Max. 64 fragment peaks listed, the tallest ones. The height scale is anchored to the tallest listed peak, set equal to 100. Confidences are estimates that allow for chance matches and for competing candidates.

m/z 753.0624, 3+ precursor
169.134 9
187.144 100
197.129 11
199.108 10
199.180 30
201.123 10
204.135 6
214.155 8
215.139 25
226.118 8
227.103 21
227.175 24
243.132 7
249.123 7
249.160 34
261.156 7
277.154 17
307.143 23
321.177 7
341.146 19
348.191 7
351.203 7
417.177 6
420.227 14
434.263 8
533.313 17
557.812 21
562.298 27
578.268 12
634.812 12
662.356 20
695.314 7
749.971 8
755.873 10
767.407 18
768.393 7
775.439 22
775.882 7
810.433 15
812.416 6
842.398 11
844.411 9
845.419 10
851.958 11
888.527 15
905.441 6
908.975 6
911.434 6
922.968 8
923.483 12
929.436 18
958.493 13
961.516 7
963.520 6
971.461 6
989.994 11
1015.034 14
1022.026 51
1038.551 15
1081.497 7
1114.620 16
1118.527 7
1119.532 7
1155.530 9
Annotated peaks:
mz,ion
187.144,a(2)
197.129,b(2)-18
215.139,b(2)
307.143,y(2)
341.146,int. PEN
420.227,y(3)
533.313,y(4)
557.812,y(9)^2
662.356,y(5)
775.439,y(6)
851.958,y(14)^2
888.527,y(7)
908.975,y(15)^2
1022.026,y(17)^2
1114.620,y(9)
Proposed sequence: TIPENPKEFSPELLEILC[Carbamidomethyl]K
Confidence in the match: 99%
PTMs: carbamidomethylation on C18
Elemental formula: C102H165N23O32S
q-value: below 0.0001
Protein match: Cation-transporting P-type ATPase N-terminal domain-containing protein (NEMVEDRAFT_v1g166011, A7S3I0)
Residues whose order the peaks leave open: T1-I2, P3-E4, P6-S10, P11-E12, C18-K19

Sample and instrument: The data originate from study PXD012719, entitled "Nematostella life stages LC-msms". Organism: Nematostella vectensis. The digestion used trypsin. For these measurements the instrument was Q Exactive and fragmentation was done by HCD.